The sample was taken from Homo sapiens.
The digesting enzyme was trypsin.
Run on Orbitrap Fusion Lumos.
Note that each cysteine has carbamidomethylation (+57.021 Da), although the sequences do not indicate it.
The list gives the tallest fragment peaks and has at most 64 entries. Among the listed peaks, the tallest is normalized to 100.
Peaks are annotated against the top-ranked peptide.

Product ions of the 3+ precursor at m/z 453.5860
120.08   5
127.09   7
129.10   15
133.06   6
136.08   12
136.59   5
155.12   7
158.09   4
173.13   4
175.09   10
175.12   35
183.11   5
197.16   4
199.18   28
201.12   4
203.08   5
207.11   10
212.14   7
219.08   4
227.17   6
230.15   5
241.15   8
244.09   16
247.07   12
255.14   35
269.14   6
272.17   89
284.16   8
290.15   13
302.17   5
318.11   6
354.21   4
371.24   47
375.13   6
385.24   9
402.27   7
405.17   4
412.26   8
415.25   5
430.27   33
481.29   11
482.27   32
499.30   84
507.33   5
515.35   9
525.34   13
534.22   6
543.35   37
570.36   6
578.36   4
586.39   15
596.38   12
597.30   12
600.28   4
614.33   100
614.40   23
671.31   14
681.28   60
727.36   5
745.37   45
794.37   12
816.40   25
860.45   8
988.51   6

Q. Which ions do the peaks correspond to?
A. 175.12 [y1+ +R] | 272.17 [y2+ +P] | 136.59 [y2++] | 371.24 [y3+ +V] | 499.30 [y4+ +Q] | 614.33 [y5+ +D] | 745.37 [y6+ +M] | 816.40 [y7+ +A] | 230.15 [b2+ +KT] | 430.27 [b4+ +TV] | 543.35 [b5+ +L] | 860.45 [b8+ +AMD] | 988.51 [b9+ +Q] | 158.09 [y1-NH3+] | 255.14 [y2-NH3+] | 354.21 [y3-NH3+] | 481.29 [y4-H2O+] | 482.27 [y4-NH3+] | 597.30 [y5-NH3+] | 727.36 [y6-H2O+] | 212.14 [b2-H2O+] | 412.26 [b4-H2O+] | 525.34 [b5-H2O+] | 596.38 [b6-H2O+] | 402.27 [a4+] | 515.35 [a5+] | 173.13 [int(TV-CO)] | 175.09 [int(AM-CO)] | 183.11 [int(TV-H2O)] | 201.12 [int(TV)] | 203.08 [int(AM)] | 219.08 [int(MD-CO)] | 244.09 [int(DQ)] | 247.07 [int(MD)] | 284.16 [int(TTV-H2O)] | 302.17 [int(TTV)] | 318.11 [int(AMD)] | 375.13 [int(MDQ)] | 385.24 [int(TVLA)] | 415.25 [int(TTVL)]

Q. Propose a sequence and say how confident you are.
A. KTTVLAMDQVPR - very strong, 99%

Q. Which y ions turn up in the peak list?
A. y1, y2, y3, y4, y5, y6 and y7.

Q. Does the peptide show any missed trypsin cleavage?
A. The chain stayed uncut after K1, which makes 1.

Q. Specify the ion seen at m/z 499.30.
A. m/z 499.30 corresponds to y4+, i.e. the last 4 residues (QVPR), charge 1+.